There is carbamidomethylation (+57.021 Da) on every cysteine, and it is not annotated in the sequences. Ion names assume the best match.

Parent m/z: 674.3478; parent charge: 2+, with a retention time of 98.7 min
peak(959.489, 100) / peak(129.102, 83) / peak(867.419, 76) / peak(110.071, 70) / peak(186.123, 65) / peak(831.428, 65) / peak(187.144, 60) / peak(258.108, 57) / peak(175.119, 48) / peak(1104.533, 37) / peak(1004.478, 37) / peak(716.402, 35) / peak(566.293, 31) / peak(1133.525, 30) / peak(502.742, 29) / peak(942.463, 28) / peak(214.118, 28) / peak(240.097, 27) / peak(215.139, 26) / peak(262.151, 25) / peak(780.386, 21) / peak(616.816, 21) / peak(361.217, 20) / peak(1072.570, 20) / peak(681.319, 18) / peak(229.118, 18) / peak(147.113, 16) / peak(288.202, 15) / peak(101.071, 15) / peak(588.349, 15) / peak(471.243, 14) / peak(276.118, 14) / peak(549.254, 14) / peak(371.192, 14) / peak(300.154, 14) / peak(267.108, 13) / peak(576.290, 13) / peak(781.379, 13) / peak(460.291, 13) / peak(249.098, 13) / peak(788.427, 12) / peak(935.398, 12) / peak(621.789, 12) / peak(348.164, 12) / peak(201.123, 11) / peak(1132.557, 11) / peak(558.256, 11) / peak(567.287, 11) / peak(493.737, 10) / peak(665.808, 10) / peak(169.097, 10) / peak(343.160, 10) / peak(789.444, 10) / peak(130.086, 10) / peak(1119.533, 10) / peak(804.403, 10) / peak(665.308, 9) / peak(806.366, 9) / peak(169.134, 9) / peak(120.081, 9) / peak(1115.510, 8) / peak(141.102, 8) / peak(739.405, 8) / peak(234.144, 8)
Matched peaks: 175.119 y1, 262.151 y2, 361.217 y3, 460.291 y4, 588.349 y5, 716.402 y6, 831.428 y7, 959.489 y8, 1072.570 y9, 276.118 b3, 942.463 y8-NH3, 471.243 y8-H2O++, 258.108 b3-H2O, 371.192 b4-H2O, 101.071 imm Q
Match: SSTIQDQQVVSR
Chance of being right: 0.99
Molecular formula: C54H94N18O22
Error: +1.5 ppm

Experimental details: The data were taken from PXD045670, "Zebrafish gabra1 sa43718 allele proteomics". Organism(s): Danio rerio. Sample details: material: whole brain homogenate. Digestion of the proteins employed trypsin. Spectra were acquired on Q Exactive.